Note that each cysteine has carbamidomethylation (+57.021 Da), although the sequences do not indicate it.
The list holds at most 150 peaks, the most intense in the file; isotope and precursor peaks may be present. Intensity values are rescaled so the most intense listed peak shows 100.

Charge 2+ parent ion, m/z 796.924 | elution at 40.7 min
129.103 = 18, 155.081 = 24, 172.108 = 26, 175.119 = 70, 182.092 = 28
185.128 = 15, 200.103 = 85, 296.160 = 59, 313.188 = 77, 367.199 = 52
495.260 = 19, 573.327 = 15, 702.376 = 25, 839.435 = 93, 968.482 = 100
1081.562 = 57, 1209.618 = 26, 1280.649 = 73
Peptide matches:
#1 QALAQLEHEGLVER (prob. 99%)
Mods: none; Chemical formula: C68H113N21O23; Monoisotopic mass: 1591.8318 Da; Share of listed intensity explained: 95%; Measured neutral mass: 1591.833 Da
Annotated peaks:
m/z 172.108: a2+
m/z 175.119: y1+
m/z 182.092: b2-H2O+
m/z 185.128: internal AL
m/z 200.103: b2+
m/z 296.160: b3-NH3+
m/z 313.188: b3+
m/z 367.199: b4-NH3+
m/z 495.260: b5-NH3+
m/z 573.327: y5+
m/z 702.376: y6+
m/z 839.435: y7+
m/z 968.482: y8+
m/z 1081.562: y9+
m/z 1209.618: y10+
m/z 1280.649: y11+

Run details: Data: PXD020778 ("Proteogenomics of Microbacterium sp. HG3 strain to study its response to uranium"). Biological source: Microbacterium sp. The sample: strain: HG3. The digest was prepared with trypsin. Acquisition was done on Q Exactive HF.